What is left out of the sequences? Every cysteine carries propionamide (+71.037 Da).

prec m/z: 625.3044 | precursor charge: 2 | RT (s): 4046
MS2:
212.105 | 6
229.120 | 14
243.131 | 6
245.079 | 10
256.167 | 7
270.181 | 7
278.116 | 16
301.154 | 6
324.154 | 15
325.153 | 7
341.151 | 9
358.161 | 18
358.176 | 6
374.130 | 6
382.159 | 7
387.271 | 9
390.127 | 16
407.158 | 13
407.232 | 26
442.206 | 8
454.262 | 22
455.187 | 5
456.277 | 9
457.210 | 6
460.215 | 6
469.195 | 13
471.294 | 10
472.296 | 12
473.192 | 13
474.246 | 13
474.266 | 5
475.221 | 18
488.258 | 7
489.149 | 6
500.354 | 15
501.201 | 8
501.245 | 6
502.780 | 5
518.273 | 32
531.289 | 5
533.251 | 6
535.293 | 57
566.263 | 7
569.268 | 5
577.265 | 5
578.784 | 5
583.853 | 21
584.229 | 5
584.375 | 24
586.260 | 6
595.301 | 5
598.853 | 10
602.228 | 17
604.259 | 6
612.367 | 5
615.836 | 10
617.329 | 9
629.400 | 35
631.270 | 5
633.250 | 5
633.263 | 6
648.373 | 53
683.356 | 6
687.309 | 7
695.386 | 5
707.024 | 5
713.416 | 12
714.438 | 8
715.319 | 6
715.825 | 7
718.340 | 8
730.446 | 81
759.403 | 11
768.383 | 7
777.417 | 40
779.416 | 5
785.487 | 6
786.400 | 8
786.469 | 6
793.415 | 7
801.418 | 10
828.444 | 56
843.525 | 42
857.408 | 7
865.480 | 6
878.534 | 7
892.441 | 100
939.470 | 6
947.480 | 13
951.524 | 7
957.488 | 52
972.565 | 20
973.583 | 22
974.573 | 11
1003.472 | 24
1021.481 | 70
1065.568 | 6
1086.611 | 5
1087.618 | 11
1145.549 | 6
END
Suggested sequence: DLEDEIQM[Oxidation]LK (confident, 99%)
Molecular formula: C52H88N12O21S; Theoretical neutral mass: 1248.5908 Da; Error: +2.8 ppm; Share of listed intensity explained: 44%; Protein's organism: Homo sapiens; Order not shown by the fragments: D1-L2, M8-K10
Ion assignments:
mz,ion
407.232,y3
535.293,y4
648.373,y5
777.417,y6
892.441,y7
1021.481,y8
229.120,b2
358.161,b3
473.192,b4
602.228,b5
715.319,b6
471.294,y4-CH4SO
518.273,y4-NH3
584.375,y5-CH4SO
713.416,y6-CH4SO
759.403,y6-H2O
828.444,y7-CH4SO
957.488,y8-CH4SO
1003.472,y8-H2O
584.229,b5-H2O

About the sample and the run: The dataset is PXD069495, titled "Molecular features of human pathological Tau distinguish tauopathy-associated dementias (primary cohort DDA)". organism=Homo sapiens. Proteins were subjected to digestion with trypsin. Data were collected on timsTOF Pro.